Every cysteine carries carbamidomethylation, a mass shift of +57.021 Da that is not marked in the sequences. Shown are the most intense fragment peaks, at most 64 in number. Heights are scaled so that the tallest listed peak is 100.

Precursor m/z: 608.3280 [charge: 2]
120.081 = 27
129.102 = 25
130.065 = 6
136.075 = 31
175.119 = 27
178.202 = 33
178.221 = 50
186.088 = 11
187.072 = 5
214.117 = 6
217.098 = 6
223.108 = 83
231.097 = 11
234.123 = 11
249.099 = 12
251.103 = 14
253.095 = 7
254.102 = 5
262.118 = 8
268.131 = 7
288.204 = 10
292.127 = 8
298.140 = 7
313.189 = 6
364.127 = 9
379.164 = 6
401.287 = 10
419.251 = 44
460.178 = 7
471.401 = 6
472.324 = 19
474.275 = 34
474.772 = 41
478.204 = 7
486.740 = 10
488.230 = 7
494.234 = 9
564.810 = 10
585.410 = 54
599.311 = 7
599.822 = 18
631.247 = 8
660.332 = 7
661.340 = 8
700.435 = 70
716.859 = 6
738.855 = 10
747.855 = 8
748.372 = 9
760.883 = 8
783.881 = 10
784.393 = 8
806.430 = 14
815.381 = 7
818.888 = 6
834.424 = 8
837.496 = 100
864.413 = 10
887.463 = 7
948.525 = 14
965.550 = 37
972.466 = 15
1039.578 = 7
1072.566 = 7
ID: SYQHDLALLR
Match confidence: 99%
Monoisotopic mass: 1214.6408 Da | Cleavages seen: 9 of 9 | Cleavage: one end was not made by the enzyme | Order taken from the database: none
Fragment matches: 136.075: Imm-Y, 175.119: y1, 223.108: a2, 251.103: b2, 253.095: int HD, 288.204: y2, 292.127: int YQ, 379.164: b3, 401.287: y3, 419.251: y7²⁺, 472.324: y4, 474.275: y8-H2O²⁺, 474.772: y8-NH3²⁺, 494.234: int QHDL, 564.810: y9²⁺, 585.410: y5, 599.822: prec-NH3²⁺, 631.247: b5, 700.435: y6, 837.496: y7, 948.525: y8-NH3, 965.550: y8

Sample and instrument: Species of origin: Macaca mulatta. Protein digestion was performed with trypsin. Instrument = Orbitrap Fusion Lumos; fragmentation = HCD.